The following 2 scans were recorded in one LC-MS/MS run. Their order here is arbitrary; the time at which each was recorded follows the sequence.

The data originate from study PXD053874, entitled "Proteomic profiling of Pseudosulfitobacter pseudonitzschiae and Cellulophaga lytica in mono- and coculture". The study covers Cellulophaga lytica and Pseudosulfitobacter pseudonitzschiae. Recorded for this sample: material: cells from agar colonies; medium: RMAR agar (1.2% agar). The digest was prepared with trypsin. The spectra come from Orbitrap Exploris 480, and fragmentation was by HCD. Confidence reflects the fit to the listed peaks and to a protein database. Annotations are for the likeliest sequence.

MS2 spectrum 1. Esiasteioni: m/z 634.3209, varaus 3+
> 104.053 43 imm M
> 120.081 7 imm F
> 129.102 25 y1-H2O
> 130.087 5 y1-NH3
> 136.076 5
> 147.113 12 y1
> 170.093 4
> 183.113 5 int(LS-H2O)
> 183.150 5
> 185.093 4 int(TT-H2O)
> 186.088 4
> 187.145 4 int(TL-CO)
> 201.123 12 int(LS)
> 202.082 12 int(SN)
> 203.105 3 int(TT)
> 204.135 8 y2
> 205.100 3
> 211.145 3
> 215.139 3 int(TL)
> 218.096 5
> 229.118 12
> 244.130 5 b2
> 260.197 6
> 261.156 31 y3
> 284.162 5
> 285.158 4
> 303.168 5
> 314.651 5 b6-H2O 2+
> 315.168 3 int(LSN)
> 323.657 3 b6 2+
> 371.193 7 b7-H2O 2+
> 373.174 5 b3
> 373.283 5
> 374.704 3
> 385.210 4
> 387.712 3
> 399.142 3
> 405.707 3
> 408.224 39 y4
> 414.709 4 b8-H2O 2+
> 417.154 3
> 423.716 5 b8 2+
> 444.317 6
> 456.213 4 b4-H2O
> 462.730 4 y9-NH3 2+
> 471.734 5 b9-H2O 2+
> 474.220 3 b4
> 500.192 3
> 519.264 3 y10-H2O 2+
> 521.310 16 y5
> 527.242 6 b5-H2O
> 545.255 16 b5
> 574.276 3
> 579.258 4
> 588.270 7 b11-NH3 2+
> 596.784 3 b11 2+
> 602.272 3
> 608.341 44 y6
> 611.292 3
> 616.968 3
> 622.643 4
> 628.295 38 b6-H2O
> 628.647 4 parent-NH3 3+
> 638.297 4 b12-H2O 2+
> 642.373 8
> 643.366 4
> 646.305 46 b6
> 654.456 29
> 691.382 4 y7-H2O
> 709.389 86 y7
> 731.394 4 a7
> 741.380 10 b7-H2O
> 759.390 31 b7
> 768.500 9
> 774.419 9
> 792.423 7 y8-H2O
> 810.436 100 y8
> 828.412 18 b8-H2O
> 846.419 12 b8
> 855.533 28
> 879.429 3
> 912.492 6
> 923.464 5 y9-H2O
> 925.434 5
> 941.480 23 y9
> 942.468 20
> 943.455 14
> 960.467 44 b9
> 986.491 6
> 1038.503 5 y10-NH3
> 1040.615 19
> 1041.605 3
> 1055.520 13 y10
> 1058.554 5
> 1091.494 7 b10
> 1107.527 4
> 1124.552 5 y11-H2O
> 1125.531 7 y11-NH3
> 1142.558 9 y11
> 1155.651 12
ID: KDETATLSNMTTSLFGGK (strong, 90%)
Elution time: 35.1 minutes

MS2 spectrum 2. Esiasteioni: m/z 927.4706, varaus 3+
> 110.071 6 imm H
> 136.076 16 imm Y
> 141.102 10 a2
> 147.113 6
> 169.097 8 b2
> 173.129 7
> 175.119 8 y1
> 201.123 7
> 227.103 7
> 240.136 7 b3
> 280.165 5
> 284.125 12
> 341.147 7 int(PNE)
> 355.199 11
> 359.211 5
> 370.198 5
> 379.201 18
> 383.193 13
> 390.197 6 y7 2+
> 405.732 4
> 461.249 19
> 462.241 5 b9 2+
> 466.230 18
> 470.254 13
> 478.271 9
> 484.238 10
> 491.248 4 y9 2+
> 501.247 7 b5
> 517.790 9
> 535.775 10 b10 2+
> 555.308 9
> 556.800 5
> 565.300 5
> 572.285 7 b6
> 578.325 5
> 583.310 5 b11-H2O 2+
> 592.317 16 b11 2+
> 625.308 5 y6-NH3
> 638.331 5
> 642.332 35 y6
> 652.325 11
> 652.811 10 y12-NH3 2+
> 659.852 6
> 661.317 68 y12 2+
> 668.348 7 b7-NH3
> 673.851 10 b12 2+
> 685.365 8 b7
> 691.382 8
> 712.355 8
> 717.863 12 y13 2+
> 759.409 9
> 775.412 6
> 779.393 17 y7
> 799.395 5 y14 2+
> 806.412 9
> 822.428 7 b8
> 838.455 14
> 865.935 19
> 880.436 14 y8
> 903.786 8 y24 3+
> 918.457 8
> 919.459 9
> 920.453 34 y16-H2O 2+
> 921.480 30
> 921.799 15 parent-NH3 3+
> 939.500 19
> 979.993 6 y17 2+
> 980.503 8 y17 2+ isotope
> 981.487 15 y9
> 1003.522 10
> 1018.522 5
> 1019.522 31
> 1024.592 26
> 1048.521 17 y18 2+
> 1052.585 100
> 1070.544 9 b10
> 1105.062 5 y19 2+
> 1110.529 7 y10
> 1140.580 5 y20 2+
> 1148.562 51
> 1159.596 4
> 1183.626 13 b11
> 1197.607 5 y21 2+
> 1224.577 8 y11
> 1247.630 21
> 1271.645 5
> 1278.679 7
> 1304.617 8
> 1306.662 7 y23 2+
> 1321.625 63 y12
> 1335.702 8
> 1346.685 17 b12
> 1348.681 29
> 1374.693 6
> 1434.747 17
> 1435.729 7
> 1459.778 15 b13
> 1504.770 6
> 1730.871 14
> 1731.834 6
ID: APAFNAIHTFLYLPNETTHSGSHVR (very strong, 99%)
Elution time: 32.9 minutes